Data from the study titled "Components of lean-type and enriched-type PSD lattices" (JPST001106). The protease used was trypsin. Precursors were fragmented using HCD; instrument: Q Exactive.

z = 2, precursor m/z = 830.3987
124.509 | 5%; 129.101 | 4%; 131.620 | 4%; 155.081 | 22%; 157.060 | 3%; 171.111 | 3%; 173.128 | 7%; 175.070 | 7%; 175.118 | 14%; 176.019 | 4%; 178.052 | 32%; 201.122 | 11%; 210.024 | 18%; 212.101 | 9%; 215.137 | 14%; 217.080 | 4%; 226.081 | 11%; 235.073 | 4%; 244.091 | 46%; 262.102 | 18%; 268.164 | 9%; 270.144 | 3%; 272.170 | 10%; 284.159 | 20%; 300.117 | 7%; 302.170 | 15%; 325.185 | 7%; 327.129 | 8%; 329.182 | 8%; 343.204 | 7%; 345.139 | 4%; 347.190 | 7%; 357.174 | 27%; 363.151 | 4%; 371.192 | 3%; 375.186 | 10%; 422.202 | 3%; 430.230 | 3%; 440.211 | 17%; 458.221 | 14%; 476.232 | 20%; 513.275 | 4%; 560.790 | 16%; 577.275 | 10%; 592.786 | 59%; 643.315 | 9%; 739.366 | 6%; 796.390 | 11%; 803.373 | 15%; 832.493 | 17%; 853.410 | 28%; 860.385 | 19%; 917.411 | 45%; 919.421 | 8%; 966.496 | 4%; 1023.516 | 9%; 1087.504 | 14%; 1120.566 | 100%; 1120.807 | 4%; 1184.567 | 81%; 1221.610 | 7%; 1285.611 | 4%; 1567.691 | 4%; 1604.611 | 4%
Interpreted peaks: {"155.081": "int(PG)", "157.060": "b2-H2O", "171.111": "int(GL)", "173.128": "int(SL-CO)", "175.070": "b2", "175.118": "y1", "201.122": "int(SL)", "212.101": "int(GGP)", "215.137": "int(LT)", "217.080": "int(ES)", "235.073": "int(SM(+15.99))", "244.091": "b3-H2O", "262.102": "b3", "268.164": "int(PGL)", "272.170": "y2", "284.159": "int(SLT-H2O)", "302.170": "int(SLT)", "325.185": "int(PGLG)", "343.204": "y3", "347.190": "a4", "357.174": "b4-H2O", "375.186": "b4", "458.221": "b5-H2O", "476.232": "b5", "513.275": "y5-CH4SO", "560.790": "y12-CH4SO++", "577.275": "y5", "592.786": "y12++", "643.315": "y13++", "739.366": "y7-CH4SO", "796.390": "y8-CH4SO", "803.373": "y7", "853.410": "y9-CH4SO", "860.385": "y8", "917.411": "y9", "966.496": "y10-CH4SO", "1023.516": "y11-CH4SO", "1087.504": "y11", "1120.566": "y12-CH4SO", "1184.567": "y12", "1221.610": "y13-CH4SO", "1285.611": "y13"}
Possible peptides:
1. SSSLTPGLGGPESM(+15.99)APR	99%
Modifications: oxidation on M14
Chemical formula: C68H114N20O26S
Precursor error: -6.3 ppm
Intensity explained: 81%
Bonds covered: 12 of 16
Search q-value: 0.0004
Measured neutral mass: 1658.783 Da
Order taken from the database: G7-L8, P11-E12, S13-M14